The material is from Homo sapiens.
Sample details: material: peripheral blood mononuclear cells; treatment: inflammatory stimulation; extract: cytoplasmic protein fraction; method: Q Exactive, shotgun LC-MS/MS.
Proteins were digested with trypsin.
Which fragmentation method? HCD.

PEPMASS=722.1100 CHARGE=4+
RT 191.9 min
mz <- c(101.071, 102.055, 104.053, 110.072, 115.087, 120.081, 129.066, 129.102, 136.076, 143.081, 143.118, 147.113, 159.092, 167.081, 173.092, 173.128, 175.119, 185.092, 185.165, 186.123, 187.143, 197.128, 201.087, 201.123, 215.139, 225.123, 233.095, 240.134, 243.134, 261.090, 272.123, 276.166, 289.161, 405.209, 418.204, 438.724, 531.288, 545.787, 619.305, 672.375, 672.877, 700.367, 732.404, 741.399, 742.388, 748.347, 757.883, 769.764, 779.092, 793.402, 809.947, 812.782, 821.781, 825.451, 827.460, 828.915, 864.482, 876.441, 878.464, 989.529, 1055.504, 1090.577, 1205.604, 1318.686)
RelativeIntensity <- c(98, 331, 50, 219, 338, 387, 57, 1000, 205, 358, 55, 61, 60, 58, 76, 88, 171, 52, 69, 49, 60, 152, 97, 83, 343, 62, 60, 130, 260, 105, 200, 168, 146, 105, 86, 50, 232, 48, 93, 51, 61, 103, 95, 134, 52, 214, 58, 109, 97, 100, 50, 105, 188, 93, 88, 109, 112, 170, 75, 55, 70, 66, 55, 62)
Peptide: AAELEMELNEHSLVIDTLKEVDETR as its M+1 isotope
P(correct): 50%
Next best: AAELEMELN[Deamidated]EHSLVIDTLKEVDETR [40%]
Either deamidation, or the instrument picked a heavier isotope.
Protein: Prefoldin subunit 2 (PFDN2, Q9UHV9); Protein positions: 44-68; Precursor neutral mass: 2884.411 Da (M+1 peak)
Peaks accounted for (top candidate): y1 175.119; y2 276.166; y3 405.209; y5 619.305; y6 748.347; y7 876.441; y7++ 438.724; y8 989.529; y9 1090.577; y9++ 545.787; y10 1205.604; y11 1318.686; b2 143.081; b3 272.123; a2 115.087; Imm-E 102.055; Imm-M 104.053; Imm-H 110.072